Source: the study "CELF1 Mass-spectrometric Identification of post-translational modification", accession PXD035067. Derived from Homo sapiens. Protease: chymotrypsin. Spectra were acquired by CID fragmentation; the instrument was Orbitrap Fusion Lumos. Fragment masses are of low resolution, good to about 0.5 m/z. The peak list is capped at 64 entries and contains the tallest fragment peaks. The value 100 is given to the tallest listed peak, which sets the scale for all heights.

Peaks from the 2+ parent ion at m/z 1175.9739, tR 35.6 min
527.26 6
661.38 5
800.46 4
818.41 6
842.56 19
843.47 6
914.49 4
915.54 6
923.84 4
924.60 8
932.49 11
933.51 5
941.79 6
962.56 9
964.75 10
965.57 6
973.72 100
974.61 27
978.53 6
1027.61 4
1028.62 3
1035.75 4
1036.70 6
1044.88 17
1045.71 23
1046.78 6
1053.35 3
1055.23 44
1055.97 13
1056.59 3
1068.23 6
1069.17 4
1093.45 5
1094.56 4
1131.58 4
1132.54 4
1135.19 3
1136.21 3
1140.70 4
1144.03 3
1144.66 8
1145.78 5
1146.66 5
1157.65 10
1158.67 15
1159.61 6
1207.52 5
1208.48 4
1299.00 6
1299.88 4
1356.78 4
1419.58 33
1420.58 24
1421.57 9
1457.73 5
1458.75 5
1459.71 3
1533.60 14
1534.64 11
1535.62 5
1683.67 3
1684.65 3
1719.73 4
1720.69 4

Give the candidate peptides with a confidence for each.
EIYPEWNPDNDTGHTM[+15.9949]GDPF [95%]

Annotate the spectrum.
b6-H2O 800.46, b6 818.41, b7-H2O 914.49, b7-NH3 915.54, b7 932.49, b7 M+1 933.51, y17²⁺ 973.72, y9 978.53, b18²⁺ 1044.88, y18²⁺ 1055.23, y10 1093.45, y10 M+1 1094.56, b9 1144.66, b9 M+1 1145.78, y11 1207.52, y11 M+1 1208.48, y13 1419.58, y13 M+1 1420.58, b12-NH3 1457.73, b12-NH3 M+1 1458.75, y14 1533.60, y14 M+1 1534.64, y15 1719.73, y15 M+1 1720.69

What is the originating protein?
Matrin-3 (MATR3, P43243), residues 324 to 343.

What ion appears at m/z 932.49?
Peak at m/z 932.49, assigned b7: the first 7 residues (EIYPEWN), charge 1+.

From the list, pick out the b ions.
b6, b7, b9 and b18.

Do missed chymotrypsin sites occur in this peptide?
missed=1; after W6.